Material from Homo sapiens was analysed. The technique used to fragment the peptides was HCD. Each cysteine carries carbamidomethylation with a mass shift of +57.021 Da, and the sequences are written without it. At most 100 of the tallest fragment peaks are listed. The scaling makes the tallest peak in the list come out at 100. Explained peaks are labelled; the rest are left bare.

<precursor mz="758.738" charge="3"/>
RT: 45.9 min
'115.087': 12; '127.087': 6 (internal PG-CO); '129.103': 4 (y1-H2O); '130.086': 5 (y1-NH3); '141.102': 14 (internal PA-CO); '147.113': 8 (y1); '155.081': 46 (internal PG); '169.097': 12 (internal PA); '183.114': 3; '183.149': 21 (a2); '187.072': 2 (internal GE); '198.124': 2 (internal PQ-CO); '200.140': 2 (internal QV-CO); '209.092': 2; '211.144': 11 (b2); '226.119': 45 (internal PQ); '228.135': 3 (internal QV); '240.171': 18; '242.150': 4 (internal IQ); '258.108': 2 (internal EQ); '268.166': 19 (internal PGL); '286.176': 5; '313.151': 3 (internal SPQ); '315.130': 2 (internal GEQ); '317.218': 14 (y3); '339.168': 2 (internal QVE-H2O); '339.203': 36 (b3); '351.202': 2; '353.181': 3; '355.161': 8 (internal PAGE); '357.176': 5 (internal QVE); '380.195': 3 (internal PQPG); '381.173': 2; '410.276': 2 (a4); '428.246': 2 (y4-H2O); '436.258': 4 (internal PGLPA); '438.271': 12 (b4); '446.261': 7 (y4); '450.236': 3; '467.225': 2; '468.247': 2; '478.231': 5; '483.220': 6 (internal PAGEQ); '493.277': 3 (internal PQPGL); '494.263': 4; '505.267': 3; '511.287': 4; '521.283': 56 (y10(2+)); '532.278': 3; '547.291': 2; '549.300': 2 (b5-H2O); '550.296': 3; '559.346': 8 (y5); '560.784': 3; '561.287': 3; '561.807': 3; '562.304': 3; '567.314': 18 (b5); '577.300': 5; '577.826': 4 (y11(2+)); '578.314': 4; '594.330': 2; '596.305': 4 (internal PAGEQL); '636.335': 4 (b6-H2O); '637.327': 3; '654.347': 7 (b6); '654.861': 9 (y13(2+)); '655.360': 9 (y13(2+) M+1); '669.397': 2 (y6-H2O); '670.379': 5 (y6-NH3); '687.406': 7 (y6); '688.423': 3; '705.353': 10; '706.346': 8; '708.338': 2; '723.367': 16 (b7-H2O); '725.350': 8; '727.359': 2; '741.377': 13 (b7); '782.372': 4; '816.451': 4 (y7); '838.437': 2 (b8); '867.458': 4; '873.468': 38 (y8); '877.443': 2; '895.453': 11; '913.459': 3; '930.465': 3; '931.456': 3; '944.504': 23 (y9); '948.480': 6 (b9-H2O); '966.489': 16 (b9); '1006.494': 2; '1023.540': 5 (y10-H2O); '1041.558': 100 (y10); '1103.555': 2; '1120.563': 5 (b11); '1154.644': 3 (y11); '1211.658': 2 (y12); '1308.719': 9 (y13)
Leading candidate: PIQVESSPQPGLPAGEQLEGLK
ID confidence: almost certain, 99%
Other candidates: none
Modifications: none | Monoisotopic mass: 2273.1903 Da | Share of listed intensity explained: 80% | Bond coverage: 19 of 21 | From protein: Cell division cycle-associated protein 3 (CDCA3, Q99618) | Taxon: Homo sapiens | Precursor neutral mass: 2273.192 Da | Order not fixed by the main ion series: P1-I2, G20-L21